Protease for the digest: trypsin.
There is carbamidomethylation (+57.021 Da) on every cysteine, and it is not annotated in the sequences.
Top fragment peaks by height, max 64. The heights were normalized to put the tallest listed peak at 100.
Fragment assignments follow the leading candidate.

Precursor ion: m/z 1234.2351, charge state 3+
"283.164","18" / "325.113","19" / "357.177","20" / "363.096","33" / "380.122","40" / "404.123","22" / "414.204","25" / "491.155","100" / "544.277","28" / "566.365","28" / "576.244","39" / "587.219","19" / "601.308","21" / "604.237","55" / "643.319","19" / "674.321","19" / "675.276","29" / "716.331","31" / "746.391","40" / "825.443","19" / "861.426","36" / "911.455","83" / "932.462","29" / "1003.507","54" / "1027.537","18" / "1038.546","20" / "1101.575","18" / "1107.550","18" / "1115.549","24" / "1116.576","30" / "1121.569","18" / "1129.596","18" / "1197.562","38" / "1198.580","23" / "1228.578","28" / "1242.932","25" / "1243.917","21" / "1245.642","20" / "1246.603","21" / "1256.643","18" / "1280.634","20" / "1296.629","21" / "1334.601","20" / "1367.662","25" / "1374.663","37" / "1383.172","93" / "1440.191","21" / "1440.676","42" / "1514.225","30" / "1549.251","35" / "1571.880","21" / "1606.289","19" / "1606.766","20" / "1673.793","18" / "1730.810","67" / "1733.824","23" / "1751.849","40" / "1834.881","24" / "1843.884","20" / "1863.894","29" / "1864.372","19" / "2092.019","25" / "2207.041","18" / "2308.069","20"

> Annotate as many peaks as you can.
357.177 [internal DQI]; 363.096 [b3]; 404.123 [internal CDQ]; 491.155 [b4]; 576.244 [a5]; 587.219 [b5-NH3]; 604.237 [b5]; 675.276 [b6]; 746.391 [y6]; 861.426 [y7]; 932.462 [y8]; 1003.507 [y9]; 1116.576 [y10]; 1228.578 [precursor-NH3 3+]; 1245.642 [y11]; 1374.663 [y12]; 1383.172 [y25 2+]; 1440.191 [y26 2+]; 1549.251 [y28 2+]; 1673.793 [y15]; 1730.810 [y16]; 1843.884 [y17]; 2092.019 [y19]; 2207.041 [y20]; 2308.069 [y21]

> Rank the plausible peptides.
1. SCDQIAFNPNVFTDFTLGGNQEEIAADEENVKK [0.99]

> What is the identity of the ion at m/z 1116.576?
The signal at m/z 1116.576 is annotated y10: the last 10 residues (IAADEENVKK), charge 1+.